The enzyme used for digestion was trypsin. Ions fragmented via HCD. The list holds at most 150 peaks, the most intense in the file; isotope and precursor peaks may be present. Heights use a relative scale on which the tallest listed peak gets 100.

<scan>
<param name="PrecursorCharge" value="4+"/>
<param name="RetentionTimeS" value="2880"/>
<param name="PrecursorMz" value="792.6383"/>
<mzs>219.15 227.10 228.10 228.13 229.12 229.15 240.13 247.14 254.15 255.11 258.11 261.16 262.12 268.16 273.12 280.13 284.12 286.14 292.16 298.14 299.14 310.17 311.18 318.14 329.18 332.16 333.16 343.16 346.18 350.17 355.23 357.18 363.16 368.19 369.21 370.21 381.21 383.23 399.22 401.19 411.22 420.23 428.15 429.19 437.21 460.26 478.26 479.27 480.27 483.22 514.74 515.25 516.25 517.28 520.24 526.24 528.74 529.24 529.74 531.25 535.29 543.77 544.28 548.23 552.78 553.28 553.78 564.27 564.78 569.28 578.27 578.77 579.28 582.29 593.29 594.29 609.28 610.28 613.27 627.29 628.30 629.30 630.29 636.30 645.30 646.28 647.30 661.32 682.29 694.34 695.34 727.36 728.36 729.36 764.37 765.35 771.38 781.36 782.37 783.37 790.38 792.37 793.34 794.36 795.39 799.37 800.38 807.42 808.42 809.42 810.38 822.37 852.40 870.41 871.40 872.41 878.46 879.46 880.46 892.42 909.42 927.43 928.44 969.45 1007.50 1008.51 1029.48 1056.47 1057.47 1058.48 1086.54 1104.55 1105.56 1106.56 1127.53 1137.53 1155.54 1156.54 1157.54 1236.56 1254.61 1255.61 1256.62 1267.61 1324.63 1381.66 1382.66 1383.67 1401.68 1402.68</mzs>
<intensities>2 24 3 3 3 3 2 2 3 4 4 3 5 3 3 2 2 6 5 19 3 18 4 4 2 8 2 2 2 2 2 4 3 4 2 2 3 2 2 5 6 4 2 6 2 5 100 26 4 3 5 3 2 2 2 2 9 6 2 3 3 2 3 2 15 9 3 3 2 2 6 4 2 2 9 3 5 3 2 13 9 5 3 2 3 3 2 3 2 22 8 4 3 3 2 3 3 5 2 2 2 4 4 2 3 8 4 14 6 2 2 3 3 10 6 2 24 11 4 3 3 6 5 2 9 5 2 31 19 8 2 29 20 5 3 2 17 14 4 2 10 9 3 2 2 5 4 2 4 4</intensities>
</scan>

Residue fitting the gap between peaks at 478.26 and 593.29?
The gap is 115.03, which matches aspartate (D), residue mass 115.03.

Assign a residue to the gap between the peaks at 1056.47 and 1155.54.
A gap of 99.07 fits valine (V), residue mass 99.07.

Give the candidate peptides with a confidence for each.
SFGHPSSVAGEVVFNTGLGGYPEALTDPAYK, 99%

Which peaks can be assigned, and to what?
- 219.15: VF-CO internal
- 227.10: PE internal
- 228.10: PE internal isotope
- 228.13: VAG internal
- 229.12: EV internal
- 247.14: VF internal
- 255.11: NTG-H2O internal
- 258.11: AGE internal
- 262.12: FN internal
- 273.12: NTG internal
- 280.13: PEA-H2O internal
- 284.12: DPA internal
- 286.14: GEV internal
- 292.16: y2-H2O
- 298.14: PEA internal
- 299.14: PEA internal isotope
- 310.17: y2
- 311.18: y2 isotope
- 318.14: GYP internal
- 329.18: TGLG internal
- 332.16: PAY internal
- 333.16: PAY internal isotope
- 357.18: VAGE internal
- 363.16: FNT internal
- 381.21: y3
- 401.19: a4
- 411.22: PEAL internal
- 429.19: b4
- 478.26: y4
- 479.27: y4 isotope
- 480.27: y4 2nd isotope
- 526.24: b5
- 528.74: b11^2+
- 529.24: b11^2+ isotope
- 529.74: b11^2+ 2nd isotope
- 543.77: y10-H2O^2+
- 544.28: y10-H2O^2+ isotope
- 552.78: y10^2+
- 553.28: y10^2+ isotope
- 553.78: y10^2+ 2nd isotope
- 578.27: b12^2+
- 578.77: b12^2+ isotope
- 593.29: y5
- 594.29: y5 isotope
- 613.27: b6
- 627.29: PEALTD internal
- 628.30: PEALTD internal isotope
- 629.30: PEALTD internal 2nd isotope
- 682.29: b7-H2O
- 694.34: y6
- 695.34: y6 isotope
- 771.38: a8
- 781.36: b8-H2O
- 782.37: b8-H2O isotope
- 783.37: b8-H2O 2nd isotope
- 799.37: b8
- 800.38: b8 isotope
- 807.42: y7
- 808.42: y7 isotope
- 809.42: y7 2nd isotope
- 852.40: b9-H2O
- 870.41: b9
- 878.46: y8
- 879.46: y8 isotope
- 880.46: y8 2nd isotope
- 909.42: b10-H2O
- 927.43: b10
- 928.44: b10 isotope
- 1007.50: y9
- 1008.51: y9 isotope
- 1056.47: b11
- 1057.47: b11 isotope
- 1058.48: b11 2nd isotope
- 1086.54: y10-H2O
- 1104.55: y10
- 1105.56: y10 isotope
- 1106.56: y10 2nd isotope
- 1137.53: b12-H2O
- 1155.54: b12
- 1156.54: b12 isotope
- 1157.54: b12 2nd isotope
- 1254.61: b13
- 1255.61: b13 isotope
- 1267.61: y11
- 1324.63: y12
- 1381.66: y13
- 1382.66: y13 isotope
- 1383.67: y13 2nd isotope
- 1401.68: b14
- 1402.68: b14 isotope

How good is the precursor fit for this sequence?
Calculated m/z: 792.6385; error: -0.2 ppm.

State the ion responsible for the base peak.
The peak at m/z 478.26 is assigned to y4, which represents the last 4 residues (PAYK), charge 1+.

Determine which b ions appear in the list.
b4, b5, b6, b8, b9, b10, b11, b12, b13 and b14.